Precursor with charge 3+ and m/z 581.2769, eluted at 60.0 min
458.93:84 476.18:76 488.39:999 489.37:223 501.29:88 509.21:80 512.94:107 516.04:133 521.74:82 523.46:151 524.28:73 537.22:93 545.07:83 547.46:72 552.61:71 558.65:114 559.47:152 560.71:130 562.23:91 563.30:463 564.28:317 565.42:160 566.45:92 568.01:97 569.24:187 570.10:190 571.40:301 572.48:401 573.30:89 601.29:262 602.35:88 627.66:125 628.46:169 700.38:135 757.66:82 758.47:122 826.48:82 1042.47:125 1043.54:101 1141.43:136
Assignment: VGVDEYYSEVLPEDK (prob. 90%)
Modified residues: none
Molecular formula: C78H116N16O29
Error: -0.3 ppm
Share of listed intensity explained: 44%
Cleavages seen: 4 of 14
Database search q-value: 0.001
Protein: Cd(2+)-exporting ATPase (copA_2, A0AB74R8D6)
Position in protein: 555-569
Organism: Clostridioides difficile
Stretches of unproven order: V1-Y7, S8-E9, P12-K15
Interpreted peaks:
488.39 y4
601.29 y5
700.38 y6
458.93 y8++
826.48 b7
1042.47 b9
521.74 b9++
1141.43 b10
571.40 b10++
627.66 b11++
512.94 b9-H2O++
562.23 b10-H2O++
489.37 y4 isotope
602.35 y5 isotope
1043.54 b9 isotope

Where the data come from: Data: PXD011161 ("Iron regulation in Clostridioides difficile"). The origin of the sample is Clostridioides difficile 050-P50-2011. Cells lysed by sonication in urea/thiourea/CHAPS buffer, acetone precipitation, SDS-PAGE with lanes cut into 10 slices, in-gel trypsin digestion; nanoLC (self-packed C18, 80 min acetic acid/acetonitrile gradient) on an Orbitrap Elite. Recorded for this sample: material: cells (cytoplasmic proteome); genotype: wild type; treatment: low iron; dose: 0.2 µM iron; time: exponential growth phase; medium: Clostridium difficile minimal medium (CDMM). Peptides were generated by digestion with trypsin. Which instrument and fragmentation? LTQ Orbitrap Elite and CID. Fragment m/z values are accurate only to about 0.5.